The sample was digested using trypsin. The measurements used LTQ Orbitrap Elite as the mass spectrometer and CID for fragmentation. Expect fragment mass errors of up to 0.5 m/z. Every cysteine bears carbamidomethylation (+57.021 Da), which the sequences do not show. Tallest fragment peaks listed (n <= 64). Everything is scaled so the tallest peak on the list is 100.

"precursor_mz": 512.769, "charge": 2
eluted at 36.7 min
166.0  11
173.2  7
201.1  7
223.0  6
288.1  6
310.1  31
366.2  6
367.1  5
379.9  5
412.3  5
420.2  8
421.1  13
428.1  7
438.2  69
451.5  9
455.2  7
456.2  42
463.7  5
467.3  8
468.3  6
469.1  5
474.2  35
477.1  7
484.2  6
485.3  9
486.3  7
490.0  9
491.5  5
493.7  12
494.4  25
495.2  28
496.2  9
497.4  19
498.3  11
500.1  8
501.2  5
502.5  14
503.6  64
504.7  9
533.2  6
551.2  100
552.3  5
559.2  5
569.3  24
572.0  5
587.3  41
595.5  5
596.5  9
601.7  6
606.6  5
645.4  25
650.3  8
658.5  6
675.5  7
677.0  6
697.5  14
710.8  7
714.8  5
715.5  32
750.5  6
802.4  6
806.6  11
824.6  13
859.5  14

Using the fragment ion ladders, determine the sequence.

The precursor m/z of 512.769 at charge 2+ translates to a neutral mass of 1023.523 Da.

In the y series, reading runs from the C-terminus and begins at water plus a proton (19.018):
y1 166.0: +147.0 = F
y2 223.0: +57.0 = G
y3 310.1: +87.1 = S
y4 438.2: +128.1 = K/Q
y5 551.2: +113.0 = L/I
y6 650.3: +99.1 = V
Taking the last y ion from MH+ leaves 374.2 = a gap that this step does not resolve

The b-ion series, read from the N-terminus, with a start of 1.007 (one proton):
b2 201.1: +200.1 = a gap that could be A + E, or L/I + S, or T + V
b3 288.1: +87.0 = S
b 474.2: +186.1 = a gap that could be W, or A + D, or E + G, or S + V
b 587.3: +113.1 = L/I
b 715.5: +128.2 = K/Q
b 802.4: +86.9 = S
b 859.5: +57.1 = G
Step from the final b ion to the whole peptide (MH+ - H2O): 147.0 = F

Between the cleavages of b 288.1 and y 650.3, by the precursor mass: 87.1 = S

Reading, N- to C-terminus: [gap 200.1]SSVL(K/Q)SGF (unresolved stretches are given as masses). Read L as L or I.

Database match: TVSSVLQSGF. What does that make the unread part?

TV weighs 200.116, for the gap of 200.1.
The peptide's calculated mass is 1023.524 Da.

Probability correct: 0.99
Matched peaks: 166.0 [y1]; 173.2 [a2]; 201.1 [b2]; 223.0 [y2]; 288.1 [b3]; 310.1 [y3]; 420.2 [y4-H2O]; 421.1 [y4-NH3]; 438.2 [y4]; 456.2 [b5-H2O]; 474.2 [b5]; 503.6 [p-H2O++]; 533.2 [y5-H2O]; 551.2 [y5]; 552.3 [y5 13C]; 569.3 [b6-H2O]; 587.3 [b6]; 650.3 [y6]; 715.5 [b7]; 802.4 [b8]; 859.5 [b9]